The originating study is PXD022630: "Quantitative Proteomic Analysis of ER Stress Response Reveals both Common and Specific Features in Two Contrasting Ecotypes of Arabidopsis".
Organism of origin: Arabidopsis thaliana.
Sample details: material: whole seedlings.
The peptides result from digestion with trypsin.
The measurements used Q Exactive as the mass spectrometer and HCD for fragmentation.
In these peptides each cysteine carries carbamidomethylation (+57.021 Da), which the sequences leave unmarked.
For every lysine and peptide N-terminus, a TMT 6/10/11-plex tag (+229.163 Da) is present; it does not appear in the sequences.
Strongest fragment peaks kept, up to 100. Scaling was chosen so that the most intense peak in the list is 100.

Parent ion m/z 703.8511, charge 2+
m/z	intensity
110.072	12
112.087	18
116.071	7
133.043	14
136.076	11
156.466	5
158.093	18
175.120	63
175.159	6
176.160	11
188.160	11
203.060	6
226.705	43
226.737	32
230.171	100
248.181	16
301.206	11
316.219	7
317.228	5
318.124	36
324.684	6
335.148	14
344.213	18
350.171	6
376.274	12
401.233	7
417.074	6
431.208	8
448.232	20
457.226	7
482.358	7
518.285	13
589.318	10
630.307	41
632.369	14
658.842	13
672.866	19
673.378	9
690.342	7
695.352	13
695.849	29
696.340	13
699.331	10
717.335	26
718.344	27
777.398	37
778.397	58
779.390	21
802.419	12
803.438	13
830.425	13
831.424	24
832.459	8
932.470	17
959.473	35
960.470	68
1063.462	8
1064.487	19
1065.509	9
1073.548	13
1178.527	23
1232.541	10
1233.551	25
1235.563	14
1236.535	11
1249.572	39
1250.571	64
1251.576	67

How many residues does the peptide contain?
10 amino acid residues.

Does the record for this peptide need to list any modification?
No modification to report.

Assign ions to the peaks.
  112.087 immonium R-NH3
  133.043 immonium C(cam)
  158.093 y1-NH3+
  175.120 y1+
  230.171 whole tag
  316.219 a1+
  318.124 y2-NH3+
  335.148 y2+
  344.213 b1+
  401.233 b2+
  431.208 y3-NH3+
  448.232 y3+
  630.307 b4+
  690.342 y5+
  695.352 p-NH3++
  699.331 b5-H2O+
  717.335 b5+
  777.398 y6+
  802.419 a6+
  830.425 b6+
  959.473 b7+
  1063.462 y9+
  1232.541 b9+

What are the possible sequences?
NGNDSLEICR (0.90)

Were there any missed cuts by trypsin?
Zero missed sites.

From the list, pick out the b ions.
b1, b2, b4, b5, b6, b7 and b9.

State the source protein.
(thale cress) hypothetical protein (AT9943_LOCUS7852, A0A7G2EEC1), residues 51 to 60 (other genes whose proteins hold it: 3).